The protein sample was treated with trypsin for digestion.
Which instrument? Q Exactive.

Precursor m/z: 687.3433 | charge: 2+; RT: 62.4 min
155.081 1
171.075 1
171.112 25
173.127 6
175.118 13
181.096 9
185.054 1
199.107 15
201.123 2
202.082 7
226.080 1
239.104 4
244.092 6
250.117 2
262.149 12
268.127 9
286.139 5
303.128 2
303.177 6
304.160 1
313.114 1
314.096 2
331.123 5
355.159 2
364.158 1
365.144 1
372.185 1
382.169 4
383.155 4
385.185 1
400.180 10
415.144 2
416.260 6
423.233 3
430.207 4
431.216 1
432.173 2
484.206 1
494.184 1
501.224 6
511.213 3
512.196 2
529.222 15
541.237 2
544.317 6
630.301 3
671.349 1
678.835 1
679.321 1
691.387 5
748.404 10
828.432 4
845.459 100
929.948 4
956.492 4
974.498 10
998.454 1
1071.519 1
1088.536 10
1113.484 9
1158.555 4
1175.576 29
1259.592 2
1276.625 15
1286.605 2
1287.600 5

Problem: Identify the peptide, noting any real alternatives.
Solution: PTSNEPGFQLQR
Match confidence: confident, 99%

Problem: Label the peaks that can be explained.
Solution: y1 = 175.118, y2 = 303.177, y3 = 416.260, y4 = 544.317, y5 = 691.387, y6 = 748.404, y7 = 845.459, y7^2 = 423.233, y8 = 974.498, y9 = 1088.536, y10 = 1175.576, y11 = 1276.625, b2 = 199.107, b3 = 286.139, b4 = 400.180, b5 = 529.222, y7-17 = 828.432, y8-18 = 956.492, y10-17 = 1158.555, y11-17 = 1259.592, y11-17^2 = 630.301, b2-18 = 181.096, b3-18 = 268.127, b4-18 = 382.169, b4-17 = 383.155, b5-18 = 511.213, b5-17 = 512.196, a2 = 171.112, a4 = 372.185, precursor-17^2 = 678.835, int(PG) = 155.081, int(SN) = 202.082, int(NE-18) = 226.080, int(NE) = 244.092, int(TSN) = 303.128, int(SNE-18) = 313.114, int(SNE) = 331.123, int(PGFQ) = 430.207, int(TSNE) = 432.173, int(PGFQLQ) = 671.349

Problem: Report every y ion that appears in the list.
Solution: y1, y2, y3, y4, y5, y6, y7, y8, y9, y10 and y11.